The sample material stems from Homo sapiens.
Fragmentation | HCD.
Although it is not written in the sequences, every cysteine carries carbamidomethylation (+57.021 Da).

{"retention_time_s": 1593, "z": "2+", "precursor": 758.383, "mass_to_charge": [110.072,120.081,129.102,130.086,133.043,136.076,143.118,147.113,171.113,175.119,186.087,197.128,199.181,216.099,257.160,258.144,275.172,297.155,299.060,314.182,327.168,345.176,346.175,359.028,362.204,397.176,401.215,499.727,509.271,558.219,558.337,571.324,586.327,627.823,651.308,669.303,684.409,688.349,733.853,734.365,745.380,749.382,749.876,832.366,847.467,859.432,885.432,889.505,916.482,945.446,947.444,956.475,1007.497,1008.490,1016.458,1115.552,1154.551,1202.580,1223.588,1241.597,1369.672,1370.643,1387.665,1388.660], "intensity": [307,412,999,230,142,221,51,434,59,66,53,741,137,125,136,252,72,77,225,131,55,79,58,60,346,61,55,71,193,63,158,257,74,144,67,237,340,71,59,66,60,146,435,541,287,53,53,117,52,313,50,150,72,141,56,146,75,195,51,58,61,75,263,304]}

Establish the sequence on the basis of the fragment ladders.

From precursor m/z 758.383 and charge 2+, the neutral mass comes to 1514.751 Da.

y ladder, read from the C-terminal end, beginning with water plus a proton (19.018):
y1 147.113: +128.095 = K
y2 275.172: +128.059 = Q
y3 362.204: +87.032 = S
y4 509.271: +147.067 = F
y5 669.303: +160.032 = C(+57.02)
y6 832.366: +163.063 = Y
y7 945.446: +113.080 = L/I
y9 1115.552: +170.106 = tentatively A + V, or G + L/I, order unknown
y10 1202.580: +87.028 = S
y12 1387.665: +185.085 = tentatively A + N, or G + Q, order unknown
Final y -> MH+: 128.09 = K

b series (read from the N-terminus; start 1.007, a proton):
b? 314.182: +313.175 = an unread stretch
b? 401.215: +87.033 = S
b? 571.324: +170.109 = tentatively A + V, or G + L/I, order unknown
b? 684.409: +113.085 = L/I
b? 847.467: +163.058 = Y
b? 1007.497: +160.030 = C(+57.02)
b? 1154.551: +147.054 = F
b? 1241.597: +87.046 = S
b? 1369.672: +128.075 = Q
From the end of the b ladder to the whole peptide (MH+, less water): 128.08 = K

Combined: K{185.085}S{170.109}LYCFSQK. These steps give only the mass of each gap. Mass does not tell L from I, so L stands for either.

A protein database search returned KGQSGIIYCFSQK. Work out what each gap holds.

185.085: GQ, 185.080 by calculation
170.109: GI, 170.106 by calculation
Calculated mass 1514.755 Da; observed 1514.751 Da.

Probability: 99%
Peak assignments: {"120.081": "imm(F)", "129.102": "y1-H2O", "130.086": "y1-NH3", "133.043": "imm(C(cam))", "136.076": "imm(Y)", "143.118": "internal GI-CO", "147.113": "y1", "171.113": "internal GI", "186.087": "internal GQ", "216.099": "internal QS", "257.160": "y2-H2O", "258.144": "y2-NH3", "275.172": "y2", "297.155": "b3-NH3", "314.182": "b3", "345.176": "y3-NH3", "362.204": "y3", "401.215": "b4", "509.271": "y4", "571.324": "b6", "669.303": "y5", "684.409": "b7", "749.382": "prec-H2O^2+", "749.876": "prec-NH3^2+", "832.366": "y6", "847.467": "b8", "945.446": "y7", "1007.497": "b9", "1115.552": "y9", "1154.551": "b10", "1202.580": "y10", "1223.588": "b11-H2O", "1241.597": "b11", "1369.672": "b12", "1370.643": "y12-NH3", "1387.665": "y12", "1388.660": "y12 M+1"}